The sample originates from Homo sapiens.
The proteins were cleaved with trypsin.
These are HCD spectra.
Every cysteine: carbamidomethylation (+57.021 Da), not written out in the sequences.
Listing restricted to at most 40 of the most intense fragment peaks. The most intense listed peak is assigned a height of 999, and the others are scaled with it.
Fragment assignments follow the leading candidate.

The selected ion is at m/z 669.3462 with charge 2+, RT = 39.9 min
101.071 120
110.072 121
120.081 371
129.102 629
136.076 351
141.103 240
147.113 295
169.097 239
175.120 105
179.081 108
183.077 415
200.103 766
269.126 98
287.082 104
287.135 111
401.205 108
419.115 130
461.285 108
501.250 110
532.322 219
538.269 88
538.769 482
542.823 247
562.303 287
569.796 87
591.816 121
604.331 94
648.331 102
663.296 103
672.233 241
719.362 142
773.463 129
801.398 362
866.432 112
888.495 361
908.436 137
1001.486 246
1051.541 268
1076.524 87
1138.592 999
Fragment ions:
1138.592  y9
200.103  b2
129.102  y1-H2O
183.077  b2-NH3
888.495  y7
136.076  immonium Y
147.113  y1
1051.541  y8
532.322  y4
773.463  y6
101.071  immonium Q
287.135  b3
461.285  y3
269.126  b3-H2O
569.796  y9++
Candidate: AQSYDIQAWKK 0.99
Modified residues: none | Error: +0.2 ppm | Backbone bonds with an ion: 7 of 10 | From protein: PH-interacting protein (PHIP, Q8WWQ0) | Species: Homo sapiens | Observed mass: 1336.678 Da | Order taken from the database: A1-Q2, I6-Q7, W9-K10